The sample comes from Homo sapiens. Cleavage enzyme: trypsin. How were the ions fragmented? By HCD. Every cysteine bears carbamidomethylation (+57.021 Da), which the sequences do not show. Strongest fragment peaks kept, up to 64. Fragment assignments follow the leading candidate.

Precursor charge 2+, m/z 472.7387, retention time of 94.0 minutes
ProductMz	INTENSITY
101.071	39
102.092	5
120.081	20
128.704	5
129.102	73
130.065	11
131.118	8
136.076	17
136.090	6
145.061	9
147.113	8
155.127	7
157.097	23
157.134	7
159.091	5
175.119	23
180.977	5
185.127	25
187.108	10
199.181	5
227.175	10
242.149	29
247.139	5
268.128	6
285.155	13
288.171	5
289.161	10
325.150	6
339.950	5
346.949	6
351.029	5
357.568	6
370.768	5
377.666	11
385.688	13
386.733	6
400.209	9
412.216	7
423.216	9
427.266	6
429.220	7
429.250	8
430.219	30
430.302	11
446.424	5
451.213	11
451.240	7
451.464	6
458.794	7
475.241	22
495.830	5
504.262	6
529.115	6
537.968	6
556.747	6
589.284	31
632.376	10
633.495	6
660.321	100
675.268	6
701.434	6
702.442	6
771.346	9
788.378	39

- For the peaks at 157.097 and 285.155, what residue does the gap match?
  Measured gap 128.058 versus residue mass 128.059: a match to glutamine (Q).

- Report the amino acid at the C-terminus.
  Arginine (R).

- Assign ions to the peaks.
  175.12: y1; 289.16: y2; 475.24: y3; 589.28: y4; 660.32: y5; 788.38: y6; 157.10: b1; 285.16: b2; 771.35: y6-NH3; 268.13: b2-NH3; 129.10: a1; 101.07: imm Q; 159.09: imm W

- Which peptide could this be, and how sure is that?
  1. (carb)-LQANWNR: very strong

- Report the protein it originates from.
  Spartin (SPART, Q8N0X7), residues 335 to 341.

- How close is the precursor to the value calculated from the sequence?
  The calculated m/z is 472.7385, so the error is +0.5 ppm.

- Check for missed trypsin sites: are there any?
  It has none.

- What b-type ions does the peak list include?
  b1 and b2.